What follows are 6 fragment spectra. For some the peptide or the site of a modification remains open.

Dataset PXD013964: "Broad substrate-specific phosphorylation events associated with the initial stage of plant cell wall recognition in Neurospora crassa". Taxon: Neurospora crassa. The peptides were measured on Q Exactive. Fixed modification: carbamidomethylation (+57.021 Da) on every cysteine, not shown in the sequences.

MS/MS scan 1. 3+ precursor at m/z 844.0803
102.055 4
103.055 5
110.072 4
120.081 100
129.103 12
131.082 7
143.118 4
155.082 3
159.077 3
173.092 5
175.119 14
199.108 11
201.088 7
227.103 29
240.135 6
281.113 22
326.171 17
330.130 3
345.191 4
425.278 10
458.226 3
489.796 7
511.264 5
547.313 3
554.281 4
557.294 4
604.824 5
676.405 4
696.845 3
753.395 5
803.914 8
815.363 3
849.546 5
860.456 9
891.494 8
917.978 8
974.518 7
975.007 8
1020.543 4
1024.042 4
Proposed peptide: not identified

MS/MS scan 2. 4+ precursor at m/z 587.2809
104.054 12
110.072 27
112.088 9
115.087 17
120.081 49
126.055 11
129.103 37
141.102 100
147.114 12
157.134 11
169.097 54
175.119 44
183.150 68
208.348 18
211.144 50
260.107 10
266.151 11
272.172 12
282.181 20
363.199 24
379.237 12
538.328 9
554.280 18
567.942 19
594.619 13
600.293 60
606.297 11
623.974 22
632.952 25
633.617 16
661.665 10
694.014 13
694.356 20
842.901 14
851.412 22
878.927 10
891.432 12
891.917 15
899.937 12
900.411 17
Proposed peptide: not identified

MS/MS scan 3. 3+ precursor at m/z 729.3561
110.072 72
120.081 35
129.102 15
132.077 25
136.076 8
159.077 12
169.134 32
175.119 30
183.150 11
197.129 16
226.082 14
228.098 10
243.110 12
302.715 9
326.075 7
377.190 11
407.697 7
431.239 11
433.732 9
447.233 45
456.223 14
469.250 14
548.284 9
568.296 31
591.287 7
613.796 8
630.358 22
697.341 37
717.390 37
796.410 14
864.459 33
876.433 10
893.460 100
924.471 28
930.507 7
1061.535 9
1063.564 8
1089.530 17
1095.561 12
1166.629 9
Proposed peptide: TGS(+79.97)PEGRFPIAVPVEHQQR via the M+1 peak 95%
Calculated mass: 2184.0477 Da | Cleavages seen: 9 of 18
Explained peaks:
H immonium 110.072
F immonium 120.081
b2 159.077
internal-VP-28 169.134
y1 175.119
internal-VP 197.129
b3-98 228.098
b3 326.075
b8-98^2 407.697
y3 431.239
y7^2 447.233
b9-98^2 456.223
b11-98^2 548.284
y4 568.296
internal-PVEHQ 591.287
y5 697.341
y6 796.410
y7-17 876.433
y7 893.460
y16^2 930.507
y9 1063.564
b11-98 1095.561

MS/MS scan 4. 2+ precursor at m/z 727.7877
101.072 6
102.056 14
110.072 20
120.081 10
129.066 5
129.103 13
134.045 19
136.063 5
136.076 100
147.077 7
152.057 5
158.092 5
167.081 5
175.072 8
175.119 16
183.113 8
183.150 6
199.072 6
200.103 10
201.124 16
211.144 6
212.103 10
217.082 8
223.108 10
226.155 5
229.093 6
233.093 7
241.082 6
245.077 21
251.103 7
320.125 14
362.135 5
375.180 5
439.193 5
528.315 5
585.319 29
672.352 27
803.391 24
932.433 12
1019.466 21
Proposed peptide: SSYSEMSPLMS(+79.97)R 95%
Calculated mass: 1453.5619 Da | Precursor mass error: -0.7 ppm | Cleavages seen: 2 of 11
Explained peaks:
E immonium 102.056
Y immonium 136.076
a2 147.077
y1-17 158.092
b2 175.072
y1 175.119
internal-PL-28 183.150
internal-SE-18 199.072
internal-PL 211.144
internal-SE 217.082
internal-SY-28 223.108
internal-SY-18 233.093
internal-SY 251.103
b3-18 320.125
y3-98 375.180
y5-98 585.319
y6-98 672.352
y7-98 803.391
y8-98 932.433
y9-98 1019.466

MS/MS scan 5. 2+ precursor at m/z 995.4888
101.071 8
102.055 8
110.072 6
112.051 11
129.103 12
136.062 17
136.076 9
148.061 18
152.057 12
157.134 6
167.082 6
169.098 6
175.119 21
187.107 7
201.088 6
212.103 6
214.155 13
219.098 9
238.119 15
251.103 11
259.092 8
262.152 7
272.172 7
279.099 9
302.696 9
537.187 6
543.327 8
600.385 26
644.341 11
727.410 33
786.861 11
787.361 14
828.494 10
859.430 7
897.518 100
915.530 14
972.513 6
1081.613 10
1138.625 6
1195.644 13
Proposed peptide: not identified

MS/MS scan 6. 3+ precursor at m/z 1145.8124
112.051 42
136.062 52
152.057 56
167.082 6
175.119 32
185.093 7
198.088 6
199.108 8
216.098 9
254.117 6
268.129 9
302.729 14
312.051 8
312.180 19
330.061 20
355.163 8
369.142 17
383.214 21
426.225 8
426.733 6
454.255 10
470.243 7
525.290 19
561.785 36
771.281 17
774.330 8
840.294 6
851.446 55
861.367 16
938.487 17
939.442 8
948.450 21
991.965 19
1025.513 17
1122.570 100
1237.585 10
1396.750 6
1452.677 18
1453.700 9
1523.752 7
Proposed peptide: not identified